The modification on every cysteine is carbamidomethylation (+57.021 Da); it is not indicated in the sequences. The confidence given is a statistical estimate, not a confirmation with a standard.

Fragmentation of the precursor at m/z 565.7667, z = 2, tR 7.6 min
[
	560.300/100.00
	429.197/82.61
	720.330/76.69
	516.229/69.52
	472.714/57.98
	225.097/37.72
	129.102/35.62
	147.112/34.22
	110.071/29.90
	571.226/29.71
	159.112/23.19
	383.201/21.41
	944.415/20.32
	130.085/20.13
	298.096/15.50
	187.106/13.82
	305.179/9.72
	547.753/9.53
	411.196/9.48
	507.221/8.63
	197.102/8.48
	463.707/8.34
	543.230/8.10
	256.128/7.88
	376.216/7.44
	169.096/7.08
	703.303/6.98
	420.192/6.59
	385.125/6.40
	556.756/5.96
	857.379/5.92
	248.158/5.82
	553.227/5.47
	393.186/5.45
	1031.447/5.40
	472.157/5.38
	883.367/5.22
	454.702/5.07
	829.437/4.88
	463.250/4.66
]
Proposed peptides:
- VSSHCPSAGTK, 99%
Modified residues: only the fixed ones; Monoisotopic mass: 1129.5186 Da; Matched intensity: 97%; Cleavages seen: 10 of 10; From protein: Kallikrein-5 (KLK5, Q9Y337); Species: Homo sapiens; Measured neutral mass: 1129.519 Da; Order taken from the database: none
Fragment assignments:
* 560.300 = y6
* 429.197 = y8^2+
* 720.330 = y7
* 516.229 = y10^2+
* 472.714 = y9^2+
* 225.097 = internal-SH
* 129.102 = y1-18
* 147.112 = y1
* 110.071 = Imm-H
* 571.226 = b5
* 159.112 = a2
* 383.201 = a4
* 944.415 = y9
* 130.085 = y1-17
* 298.096 = internal-HC
* 187.106 = b2
* 305.179 = y3
* 411.196 = b4
* 507.221 = y10-18^2+
* 197.102 = internal-SH-28
* 463.707 = y9-18^2+
* 543.230 = a5
* 256.128 = b3-18
* 376.216 = y4
* 169.096 = b2-18
* 703.303 = y7-17
* 420.192 = y8-18^2+
* 385.125 = internal-SHC
* 556.756 = prec-18^2+
* 857.379 = y8
* 248.158 = y2
* 393.186 = b4-18
* 1031.447 = y10
* 472.157 = internal-SSHC
* 883.367 = b9
* 463.250 = y5

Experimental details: Source organism: Homo sapiens. Precursor fragmentation: HCD.